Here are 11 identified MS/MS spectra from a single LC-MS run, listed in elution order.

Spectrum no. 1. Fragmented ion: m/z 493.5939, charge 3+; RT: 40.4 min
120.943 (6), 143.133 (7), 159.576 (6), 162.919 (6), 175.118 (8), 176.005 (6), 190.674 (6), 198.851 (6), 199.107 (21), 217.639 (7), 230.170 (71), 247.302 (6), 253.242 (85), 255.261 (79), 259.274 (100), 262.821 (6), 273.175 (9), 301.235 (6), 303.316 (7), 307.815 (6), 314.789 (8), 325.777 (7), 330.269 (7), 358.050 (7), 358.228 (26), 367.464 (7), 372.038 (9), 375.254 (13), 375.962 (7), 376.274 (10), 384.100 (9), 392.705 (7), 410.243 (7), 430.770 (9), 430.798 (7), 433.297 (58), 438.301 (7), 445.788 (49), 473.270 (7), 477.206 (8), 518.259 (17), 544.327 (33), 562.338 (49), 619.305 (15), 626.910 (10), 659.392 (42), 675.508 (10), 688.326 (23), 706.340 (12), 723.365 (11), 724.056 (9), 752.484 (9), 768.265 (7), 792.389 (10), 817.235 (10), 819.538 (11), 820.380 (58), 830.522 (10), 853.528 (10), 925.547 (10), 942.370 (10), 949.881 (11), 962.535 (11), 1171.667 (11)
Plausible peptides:
* [+229.1629]-QC[+57.0215]TSNPEGK[+229.1629], probability 0.99
Intensity explained: 37%
Observed mass: 1477.760 Da
Residues the ladder does not order: none
Ion assignments: 230.170 is cleaved tag; 358.228 is b1; 376.274 is y1; 433.297 is y2; 518.259 is b2; 544.327 is y3-H2O; 562.338 is y3; 619.305 is b3; 659.392 is y4; 688.326 is b4-H2O; 706.340 is b4; 792.389 is a5; 820.380 is b5

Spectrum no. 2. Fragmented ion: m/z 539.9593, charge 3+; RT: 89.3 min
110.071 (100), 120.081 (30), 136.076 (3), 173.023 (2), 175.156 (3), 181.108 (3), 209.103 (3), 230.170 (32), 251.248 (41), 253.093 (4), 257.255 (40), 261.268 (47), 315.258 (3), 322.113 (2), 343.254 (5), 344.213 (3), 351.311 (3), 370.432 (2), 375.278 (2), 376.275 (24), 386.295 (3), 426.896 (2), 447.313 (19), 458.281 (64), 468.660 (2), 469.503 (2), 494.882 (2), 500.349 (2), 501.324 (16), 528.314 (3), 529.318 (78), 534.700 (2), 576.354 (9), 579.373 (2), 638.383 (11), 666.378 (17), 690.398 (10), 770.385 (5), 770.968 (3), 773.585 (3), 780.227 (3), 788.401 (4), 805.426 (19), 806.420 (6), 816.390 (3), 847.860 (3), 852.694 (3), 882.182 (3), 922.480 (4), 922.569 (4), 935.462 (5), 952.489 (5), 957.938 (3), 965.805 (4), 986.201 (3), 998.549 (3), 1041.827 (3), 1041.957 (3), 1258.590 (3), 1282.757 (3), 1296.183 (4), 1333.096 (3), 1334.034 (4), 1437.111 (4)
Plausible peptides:
* [+229.1629]-LDAHFDNEAK[+229.1629], probability 0.99
Intensity explained: 64%
Observed mass: 1616.856 Da
Residues the ladder does not order: none
Ion assignments: 110.071 is imm. H; 120.081 is imm. F; 181.108 is internal AH-CO; 209.103 is internal AH; 230.170 is cleaved tag; 315.258 is a1; 343.254 is b1; 376.275 is y1; 447.313 is y2; 458.281 is b2; 501.324 is a3; 529.318 is b3; 576.354 is y3; 638.383 is a4; 666.378 is b4; 690.398 is y4; 788.401 is y5-NH3; 805.426 is y5; 935.462 is y6-NH3; 952.489 is y6; 1258.590 is y9-NH3

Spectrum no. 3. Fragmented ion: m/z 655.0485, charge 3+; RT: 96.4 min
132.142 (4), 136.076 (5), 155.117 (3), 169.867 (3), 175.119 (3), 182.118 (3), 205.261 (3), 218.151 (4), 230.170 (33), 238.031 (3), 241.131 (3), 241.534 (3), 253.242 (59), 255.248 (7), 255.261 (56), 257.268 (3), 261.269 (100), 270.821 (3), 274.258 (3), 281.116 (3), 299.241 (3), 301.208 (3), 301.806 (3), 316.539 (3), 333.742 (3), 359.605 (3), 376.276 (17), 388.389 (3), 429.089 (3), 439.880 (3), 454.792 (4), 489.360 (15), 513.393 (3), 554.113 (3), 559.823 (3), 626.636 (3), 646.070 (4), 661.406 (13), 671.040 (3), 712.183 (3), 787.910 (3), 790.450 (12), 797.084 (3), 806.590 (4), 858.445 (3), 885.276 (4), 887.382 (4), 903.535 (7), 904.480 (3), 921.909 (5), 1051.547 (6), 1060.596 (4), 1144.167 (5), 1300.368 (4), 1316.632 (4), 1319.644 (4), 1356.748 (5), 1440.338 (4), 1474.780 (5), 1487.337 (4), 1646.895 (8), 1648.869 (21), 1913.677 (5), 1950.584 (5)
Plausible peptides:
* [+229.1629]-AK[+229.1629]GETDLEGDLK[+229.1629], probability 0.90
Intensity explained: 20%
Observed mass: 1962.124 Da
Residues the ladder does not order: K2-D6, G9-D10
Ion assignments: 230.170 is cleaved tag; 301.208 is b1; 376.276 is y1; 489.360 is y2; 661.406 is y4; 790.450 is y5; 903.535 is y6; 1060.596 is b6; 1474.780 is b10

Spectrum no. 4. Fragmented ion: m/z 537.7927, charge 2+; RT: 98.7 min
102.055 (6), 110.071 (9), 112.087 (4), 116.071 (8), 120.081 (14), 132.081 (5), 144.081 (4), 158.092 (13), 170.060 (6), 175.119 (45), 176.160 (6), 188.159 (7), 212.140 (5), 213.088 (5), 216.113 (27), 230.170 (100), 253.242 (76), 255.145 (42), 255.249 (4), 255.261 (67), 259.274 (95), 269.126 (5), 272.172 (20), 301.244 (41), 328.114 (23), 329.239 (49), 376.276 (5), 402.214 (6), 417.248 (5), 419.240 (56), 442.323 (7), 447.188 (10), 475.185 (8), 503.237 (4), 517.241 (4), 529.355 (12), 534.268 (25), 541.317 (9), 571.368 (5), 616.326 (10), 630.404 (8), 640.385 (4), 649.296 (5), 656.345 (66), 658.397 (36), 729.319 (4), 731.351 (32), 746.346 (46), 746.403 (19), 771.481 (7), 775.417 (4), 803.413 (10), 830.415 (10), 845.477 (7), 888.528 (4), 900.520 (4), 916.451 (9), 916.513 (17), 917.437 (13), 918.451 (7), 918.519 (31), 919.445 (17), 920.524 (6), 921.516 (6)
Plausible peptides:
* [+229.1629]-VPDDFPR, probability 0.99
Intensity explained: 48%
Observed mass: 1073.571 Da
Residues the ladder does not order: none
Ion assignments: 112.087 is imm. R-NH3; 120.081 is imm. F; 158.092 is y1-NH3; 175.119 is y1; 230.170 is cleaved tag; 255.145 is y2-NH3; 272.172 is y2; 301.244 is a1; 328.114 is internal PDD; 329.239 is b1; 402.214 is y3-NH3; 419.240 is y3; 475.185 is internal PDDF; 517.241 is y4-NH3; 534.268 is y4; 541.317 is b3; 649.296 is y5; 656.345 is b4; 729.319 is y6-NH3; 746.346 is y6; 775.417 is a5; 803.413 is b5

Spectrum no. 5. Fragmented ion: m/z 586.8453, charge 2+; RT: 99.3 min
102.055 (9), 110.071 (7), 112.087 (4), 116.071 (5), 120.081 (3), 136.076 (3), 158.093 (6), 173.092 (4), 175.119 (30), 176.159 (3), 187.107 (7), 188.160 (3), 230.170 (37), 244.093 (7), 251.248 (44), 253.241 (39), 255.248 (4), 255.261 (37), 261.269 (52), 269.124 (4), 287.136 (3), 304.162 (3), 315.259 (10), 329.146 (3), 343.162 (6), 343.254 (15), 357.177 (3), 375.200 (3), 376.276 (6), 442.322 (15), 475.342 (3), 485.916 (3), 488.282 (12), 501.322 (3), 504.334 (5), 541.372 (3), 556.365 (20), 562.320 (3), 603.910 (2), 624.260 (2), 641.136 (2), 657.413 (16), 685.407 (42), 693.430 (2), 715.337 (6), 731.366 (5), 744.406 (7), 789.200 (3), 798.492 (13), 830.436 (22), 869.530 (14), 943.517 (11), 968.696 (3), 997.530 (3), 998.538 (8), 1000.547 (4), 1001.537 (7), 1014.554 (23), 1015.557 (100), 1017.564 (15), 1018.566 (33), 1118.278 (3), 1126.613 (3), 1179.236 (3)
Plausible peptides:
* [+229.1629]-LVNELAER, probability 0.99
Intensity explained: 37%
Observed mass: 1171.676 Da
Residues the ladder does not order: none
Ion assignments: 102.055 is imm. E; 112.087 is imm. R-NH3; 158.093 is y1-NH3; 175.119 is y1; 230.170 is cleaved tag; 287.136 is y2-NH3; 304.162 is y2; 315.259 is a1; 343.162 is internal VNE; 343.254 is b1; 357.177 is internal NEL; 375.200 is y3; 442.322 is b2; 488.282 is y4; 556.365 is b3; 657.413 is a4; 685.407 is b4; 731.366 is y6; 798.492 is b5; 830.436 is y7; 869.530 is b6

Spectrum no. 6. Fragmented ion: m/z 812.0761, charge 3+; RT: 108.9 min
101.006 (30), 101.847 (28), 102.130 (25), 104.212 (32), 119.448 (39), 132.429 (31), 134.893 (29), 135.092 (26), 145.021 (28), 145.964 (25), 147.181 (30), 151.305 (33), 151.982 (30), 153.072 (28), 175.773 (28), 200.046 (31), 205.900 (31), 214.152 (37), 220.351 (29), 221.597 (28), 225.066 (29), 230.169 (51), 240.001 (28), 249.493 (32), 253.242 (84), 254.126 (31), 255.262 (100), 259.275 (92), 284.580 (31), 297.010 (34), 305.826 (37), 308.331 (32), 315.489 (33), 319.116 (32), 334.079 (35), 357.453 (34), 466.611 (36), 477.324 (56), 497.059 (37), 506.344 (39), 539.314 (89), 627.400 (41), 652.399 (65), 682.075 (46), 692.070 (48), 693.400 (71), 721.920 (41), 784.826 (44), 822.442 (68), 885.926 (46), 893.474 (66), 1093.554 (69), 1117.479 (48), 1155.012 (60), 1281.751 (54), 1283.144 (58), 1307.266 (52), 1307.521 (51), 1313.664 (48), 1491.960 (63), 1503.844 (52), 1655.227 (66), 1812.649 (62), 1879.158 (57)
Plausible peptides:
* [+229.1629]-TAHLTEDNMVAEAETDTK[+229.1629], probability 0.90
Intensity explained: 19%
Observed mass: 2433.206 Da
Residues the ladder does not order: T1-H3, T5-V10, A11-E12, T15-D16, T17-K18
Ion assignments: 230.169 is cleaved tag; 477.324 is y2; 539.314 is b3; 652.399 is b4; 693.400 is y4; 822.442 is y5; 893.474 is y6; 1093.554 is y8

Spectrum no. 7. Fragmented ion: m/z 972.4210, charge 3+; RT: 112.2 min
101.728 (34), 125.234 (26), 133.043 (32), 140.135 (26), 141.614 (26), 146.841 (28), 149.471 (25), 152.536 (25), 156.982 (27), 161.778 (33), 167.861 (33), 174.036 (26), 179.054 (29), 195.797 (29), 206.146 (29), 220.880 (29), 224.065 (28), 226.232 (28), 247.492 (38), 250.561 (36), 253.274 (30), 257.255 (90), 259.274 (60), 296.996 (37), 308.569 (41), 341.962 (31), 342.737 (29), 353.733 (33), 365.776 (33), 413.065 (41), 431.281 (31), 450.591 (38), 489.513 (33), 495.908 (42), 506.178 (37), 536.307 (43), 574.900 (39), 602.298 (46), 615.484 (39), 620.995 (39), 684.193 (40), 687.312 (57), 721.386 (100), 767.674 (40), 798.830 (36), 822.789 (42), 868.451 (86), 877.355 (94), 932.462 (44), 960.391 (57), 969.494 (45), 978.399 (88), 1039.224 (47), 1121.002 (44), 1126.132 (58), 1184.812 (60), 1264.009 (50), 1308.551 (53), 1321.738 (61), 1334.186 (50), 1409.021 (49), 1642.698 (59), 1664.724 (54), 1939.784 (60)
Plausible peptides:
* [+229.1629]-DQEC[+57.0215]DTFNQC[+57.0215]GTC[+57.0215]TTFGQC[+57.0215]K[+229.1629], probability 0.90
Intensity explained: 21%
Observed mass: 2914.241 Da
Residues the ladder does not order: D1-E3, C4-D5, F7-T14, G17-Q18, C19-K20
Ion assignments: 133.043 is imm. C(cam); 536.307 is y2; 602.298 is b3; 721.386 is y4; 868.451 is y5; 877.355 is b5; 960.391 is b6-H2O; 969.494 is y6; 978.399 is b6

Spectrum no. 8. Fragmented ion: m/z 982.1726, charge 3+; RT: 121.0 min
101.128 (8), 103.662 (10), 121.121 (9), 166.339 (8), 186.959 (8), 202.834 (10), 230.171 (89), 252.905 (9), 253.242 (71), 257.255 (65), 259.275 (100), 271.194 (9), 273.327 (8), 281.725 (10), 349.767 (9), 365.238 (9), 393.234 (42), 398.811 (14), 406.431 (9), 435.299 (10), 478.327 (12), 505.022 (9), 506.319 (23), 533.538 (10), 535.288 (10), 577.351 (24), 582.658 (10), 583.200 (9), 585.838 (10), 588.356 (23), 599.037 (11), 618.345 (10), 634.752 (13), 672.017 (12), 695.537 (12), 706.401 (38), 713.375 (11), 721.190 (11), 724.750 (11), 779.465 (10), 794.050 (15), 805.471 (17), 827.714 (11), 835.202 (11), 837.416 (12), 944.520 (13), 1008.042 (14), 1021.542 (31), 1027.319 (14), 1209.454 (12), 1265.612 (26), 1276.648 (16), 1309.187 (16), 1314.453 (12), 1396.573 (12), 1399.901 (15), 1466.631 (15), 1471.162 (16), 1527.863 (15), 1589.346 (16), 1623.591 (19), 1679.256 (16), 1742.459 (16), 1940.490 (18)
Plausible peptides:
* [+229.1629]-YLAEVTDEDGAEGK[+229.1629]QEVM[+15.9949]EK[+229.1629], probability 0.90
Intensity explained: 30%
Observed mass: 2943.496 Da
Residues the ladder does not order: T6-D7, E8-D9, G10-K20
Ion assignments: 230.171 is cleaved tag; 365.238 is a1; 393.234 is b1; 478.327 is a2; 506.319 is b2; 577.351 is b3; 588.356 is y3-CH4SO; 706.401 is b4; 805.471 is b5; 1021.542 is b7; 1265.612 is b9; 1276.648 is y19++

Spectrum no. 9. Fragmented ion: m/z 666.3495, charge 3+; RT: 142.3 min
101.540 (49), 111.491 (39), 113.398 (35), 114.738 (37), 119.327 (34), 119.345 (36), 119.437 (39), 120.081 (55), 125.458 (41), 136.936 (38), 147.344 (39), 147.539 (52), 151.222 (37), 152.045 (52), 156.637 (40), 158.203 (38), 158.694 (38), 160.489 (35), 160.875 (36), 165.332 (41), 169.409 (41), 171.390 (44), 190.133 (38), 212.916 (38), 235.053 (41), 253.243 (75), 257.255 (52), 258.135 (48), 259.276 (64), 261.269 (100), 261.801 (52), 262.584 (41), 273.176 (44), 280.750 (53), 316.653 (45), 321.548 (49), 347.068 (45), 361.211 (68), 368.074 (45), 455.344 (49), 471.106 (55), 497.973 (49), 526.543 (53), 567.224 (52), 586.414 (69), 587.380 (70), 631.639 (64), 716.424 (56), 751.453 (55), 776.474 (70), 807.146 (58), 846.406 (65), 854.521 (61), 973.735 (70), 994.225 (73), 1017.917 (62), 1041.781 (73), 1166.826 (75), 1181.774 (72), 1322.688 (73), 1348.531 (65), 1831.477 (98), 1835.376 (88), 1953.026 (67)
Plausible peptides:
* [+229.1629]-MLIEC[+57.0215]ESEIESAK[+229.1629], probability 0.90
Intensity explained: 8%
Observed mass: 1996.027 Da
Residues the ladder does not order: C5-E8, I9-K13
Ion assignments: 361.211 is b1; 587.380 is b3; 716.424 is b4; 776.474 is y5

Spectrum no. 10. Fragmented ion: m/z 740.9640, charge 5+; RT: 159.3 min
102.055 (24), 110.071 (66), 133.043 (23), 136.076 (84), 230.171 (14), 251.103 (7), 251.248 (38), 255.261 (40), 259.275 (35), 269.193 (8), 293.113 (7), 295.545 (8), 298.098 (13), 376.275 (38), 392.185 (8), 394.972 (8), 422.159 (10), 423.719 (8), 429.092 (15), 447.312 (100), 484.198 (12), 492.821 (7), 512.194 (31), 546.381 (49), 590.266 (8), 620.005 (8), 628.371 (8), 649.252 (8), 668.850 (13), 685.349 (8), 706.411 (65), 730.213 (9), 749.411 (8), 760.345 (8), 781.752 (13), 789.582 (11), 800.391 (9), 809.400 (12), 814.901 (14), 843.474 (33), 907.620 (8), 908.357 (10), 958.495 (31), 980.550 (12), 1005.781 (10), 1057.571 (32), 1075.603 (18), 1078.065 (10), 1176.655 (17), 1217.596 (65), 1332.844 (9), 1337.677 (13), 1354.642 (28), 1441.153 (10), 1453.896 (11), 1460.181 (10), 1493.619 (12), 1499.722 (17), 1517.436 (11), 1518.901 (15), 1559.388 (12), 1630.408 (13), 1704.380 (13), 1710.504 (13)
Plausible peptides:
* [+229.1629]-K[+229.1629]ETEETC[+57.0215]YEEVLDYVHC[+57.0215]VDHC[+57.0215]VAK[+229.1629], probability 0.99
Intensity explained: 61%
Observed mass: 3699.784 Da
Residues the ladder does not order: K1-E5, E10-V15
Ion assignments: 102.055 is imm. E; 110.071 is imm. H; 133.043 is imm. C(cam); 136.076 is imm. Y; 230.171 is cleaved tag; 293.113 is internal YE; 298.098 is internal HC[+57.0215]; 376.275 is y1; 447.312 is y2; 512.194 is internal HC[+57.0215]VD; 546.381 is y3; 668.850 is b7++; 706.411 is y4; 800.391 is y11-NH3++; 814.901 is b9++; 843.474 is y5; 958.495 is y6; 1057.571 is y7; 1075.603 is b5; 1176.655 is b6; 1217.596 is y8; 1354.642 is y9; 1499.722 is b8

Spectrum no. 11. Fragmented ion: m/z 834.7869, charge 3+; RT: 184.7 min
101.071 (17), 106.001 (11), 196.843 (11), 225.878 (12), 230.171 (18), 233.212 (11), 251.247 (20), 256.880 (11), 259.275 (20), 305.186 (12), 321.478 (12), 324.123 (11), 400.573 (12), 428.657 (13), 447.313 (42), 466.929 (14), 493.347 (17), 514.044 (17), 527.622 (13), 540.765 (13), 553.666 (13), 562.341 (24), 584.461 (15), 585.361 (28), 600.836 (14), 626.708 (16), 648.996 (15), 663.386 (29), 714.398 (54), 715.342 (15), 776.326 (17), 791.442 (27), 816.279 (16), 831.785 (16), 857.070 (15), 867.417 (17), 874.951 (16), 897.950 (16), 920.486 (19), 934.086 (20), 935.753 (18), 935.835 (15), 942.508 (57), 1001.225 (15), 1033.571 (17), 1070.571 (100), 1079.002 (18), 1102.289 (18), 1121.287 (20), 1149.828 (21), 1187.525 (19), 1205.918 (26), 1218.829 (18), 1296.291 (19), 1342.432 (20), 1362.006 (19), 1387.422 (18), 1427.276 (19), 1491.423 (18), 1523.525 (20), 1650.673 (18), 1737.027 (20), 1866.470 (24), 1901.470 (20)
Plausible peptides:
* [+229.1629]-LQNELDQVTAQLEQTDAK[+229.1629], probability 0.99
Intensity explained: 34%
Observed mass: 2501.339 Da
Residues the ladder does not order: L1-N3, L5-D6, V8-Q11, A17-K18
Ion assignments: 101.071 is imm. Q; 230.171 is cleaved tag; 447.313 is y2; 562.341 is y3; 585.361 is b3; 663.386 is y4; 714.398 is b4; 791.442 is y5; 920.486 is y6; 942.508 is b6; 1033.571 is y7; 1070.571 is b7

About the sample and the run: The specimen is from Mytilus galloprovincialis. Recorded for this sample: run type: fraction series; material: gills; mixed conditions: control, solvent control (acetone) and TDCPP 10 µg/L at 7 and 28 days; extract: high pH reversed-phase peptide fraction; fraction: fraction 3. Digestion protease: trypsin. Measurements were performed with LTQ Orbitrap Elite as the instrument.